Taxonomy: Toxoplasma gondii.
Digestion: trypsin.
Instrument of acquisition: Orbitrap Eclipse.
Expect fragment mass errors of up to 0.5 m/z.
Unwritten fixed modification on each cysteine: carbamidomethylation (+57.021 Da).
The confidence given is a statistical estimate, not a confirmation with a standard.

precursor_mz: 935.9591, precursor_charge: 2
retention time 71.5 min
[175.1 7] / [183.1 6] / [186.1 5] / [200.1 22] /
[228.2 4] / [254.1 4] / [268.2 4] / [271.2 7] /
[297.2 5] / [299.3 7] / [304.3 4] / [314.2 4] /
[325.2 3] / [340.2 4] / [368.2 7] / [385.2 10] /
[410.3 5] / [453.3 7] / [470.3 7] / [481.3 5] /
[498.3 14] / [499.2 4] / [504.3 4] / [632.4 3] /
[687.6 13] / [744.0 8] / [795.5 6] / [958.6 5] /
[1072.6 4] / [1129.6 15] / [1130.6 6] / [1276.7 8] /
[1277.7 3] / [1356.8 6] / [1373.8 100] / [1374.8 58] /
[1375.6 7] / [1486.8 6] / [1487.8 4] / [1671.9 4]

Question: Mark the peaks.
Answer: 175.1 = y_1, 304.3 = y_2, 504.3 = y_4, 632.4 = y_5, 795.5 = y_6, 958.6 = y_7, 1072.6 = y_8, 1129.6 = y_9, 1276.7 = y_10, 1373.8 = y_11, 687.6 = y_11(2+), 1486.8 = y_12, 744.0 = y_12(2+), 1671.9 = y_14, 200.1 = b_2, 271.2 = b_3, 385.2 = b_4, 498.3 = b_5, 1356.8 = y_11-NH3, 183.1 = b_2-NH3, 254.1 = b_3-NH3, 368.2 = b_4-NH3, 481.3 = b_5-NH3, 470.3 = a_5, 499.2 = b_5 M+1, 1130.6 = y_9 M+1, 1277.7 = y_10 M+1, 1374.8 = y_11 M+1, 1487.8 = y_12 M+1

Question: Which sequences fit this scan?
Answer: AQANLPFGNYYQTVER
Confidence: 0.99

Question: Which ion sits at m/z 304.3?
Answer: m/z 304.3 represents y_2, namely the last 2 residues (ER), charge 1+.